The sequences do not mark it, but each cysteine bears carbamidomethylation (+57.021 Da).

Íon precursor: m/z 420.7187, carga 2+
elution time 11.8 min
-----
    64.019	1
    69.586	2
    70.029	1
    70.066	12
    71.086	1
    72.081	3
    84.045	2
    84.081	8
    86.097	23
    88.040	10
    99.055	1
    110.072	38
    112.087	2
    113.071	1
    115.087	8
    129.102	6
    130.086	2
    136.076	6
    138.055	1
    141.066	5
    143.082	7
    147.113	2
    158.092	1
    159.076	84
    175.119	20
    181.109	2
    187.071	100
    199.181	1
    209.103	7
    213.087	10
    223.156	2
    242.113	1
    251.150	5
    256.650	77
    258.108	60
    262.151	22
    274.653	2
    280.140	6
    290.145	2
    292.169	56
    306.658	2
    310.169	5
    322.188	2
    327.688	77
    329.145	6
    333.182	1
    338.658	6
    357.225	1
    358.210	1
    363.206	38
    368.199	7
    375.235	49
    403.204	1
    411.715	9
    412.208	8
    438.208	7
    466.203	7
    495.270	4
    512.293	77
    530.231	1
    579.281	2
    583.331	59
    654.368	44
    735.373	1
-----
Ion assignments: 175.119 = y1 | 262.151 = y2 | 375.235 = y3 | 512.293 = y4 | 256.650 = y4²⁺ | 583.331 = y5 | 292.169 = y5²⁺ | 654.368 = y6 | 327.688 = y6²⁺ | 363.206 = y7²⁺ | 187.071 = b2 | 258.108 = b3 | 329.145 = b4 | 466.203 = b5 | 290.145 = b6²⁺ | 158.092 = y1-NH3 | 357.225 = y3-H2O | 358.210 = y3-NH3 | 495.270 = y4-NH3 | 88.040 = a1 | 159.076 = a2 | 438.208 = a5 | 411.715 = precursor-H2O²⁺ | 412.208 = precursor-NH3²⁺ | 115.087 = int(AA-CO) | 143.082 = int(AA) | 181.109 = int(AH-CO) | 209.103 = int(AH) | 223.156 = int(HL-CO) | 251.150 = int(HL) | 280.140 = int(AAH) | 322.188 = int(AHL) | 86.097 = Imm-L/I | 110.072 = Imm-H | 112.087 = Imm-R-NH3
Assignment: DAAAHLSR
Match confidence: 99%
Runners-up: none in contention
Mods: none | Formula: C34H57N13O12 | Explained intensity: 90% | Cleavages seen: 7 of 7 | Source protein: Probable cytosol aminopeptidase (pepA, A0ABX6EDY8) | Residues: 51-58 | Precursor neutral mass: 839.423 Da | Order taken from the database: none

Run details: The sample was taken from Methylocystis hydrogenophila. The study tests whether the type IIa methanotroph Methylocystis sp. strain SC2 can use hydrogen together with methane to raise biomass and protein yield. Cultures were grown at different CH4/O2 ratios with or without added H2, and their proteomes were compared by label-free proteomics. The sample: strain: SC2; material: cells. Digested with trypsin. Instrument = Q Exactive.